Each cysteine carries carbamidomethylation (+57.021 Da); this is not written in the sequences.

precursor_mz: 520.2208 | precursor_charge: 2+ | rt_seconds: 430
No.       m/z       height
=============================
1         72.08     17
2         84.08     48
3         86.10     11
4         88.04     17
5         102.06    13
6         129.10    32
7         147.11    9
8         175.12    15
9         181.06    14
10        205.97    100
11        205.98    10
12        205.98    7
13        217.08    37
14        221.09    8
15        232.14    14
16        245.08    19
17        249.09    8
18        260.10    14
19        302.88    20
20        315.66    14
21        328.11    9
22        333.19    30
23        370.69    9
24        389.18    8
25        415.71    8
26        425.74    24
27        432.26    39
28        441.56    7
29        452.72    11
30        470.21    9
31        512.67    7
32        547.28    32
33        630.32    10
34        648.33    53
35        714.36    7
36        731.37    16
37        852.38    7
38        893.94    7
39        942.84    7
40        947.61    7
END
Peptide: DEM[+15.9949]TDVTGR
Est. probability: 99%
Modified residues: oxidation on M3 | Share of listed intensity explained: 49% | Bond coverage: 7 of 8 | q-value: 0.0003 | Protein: Protein argonaute-2 (Ago2, Q8CJG0) | Organism: Mus musculus | Observed mass: 1038.427 Da | Residues whose order the peaks leave open: D1-E2
Explained peaks:
175.12	y1
232.14	y2
333.19	y3
432.26	y4
547.28	y5
648.33	y6
245.08	b2
630.32	y6-H2O
315.66	y6-H2O++
731.37	y7-CH4SO
389.18	y7-H2O++
328.11	b3-CH4SO
88.04	a1
217.08	a2
221.09	int(M[+15.9949]T-CO)
249.09	int(M[+15.9949]T)
72.08	immonium V
102.06	immonium E

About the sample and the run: The sample was obtained from Mus musculus. The sample: genotype: wild type; treatment: IgG control pull-down. Digestion protease: trypsin. Measured on Q Exactive (HCD).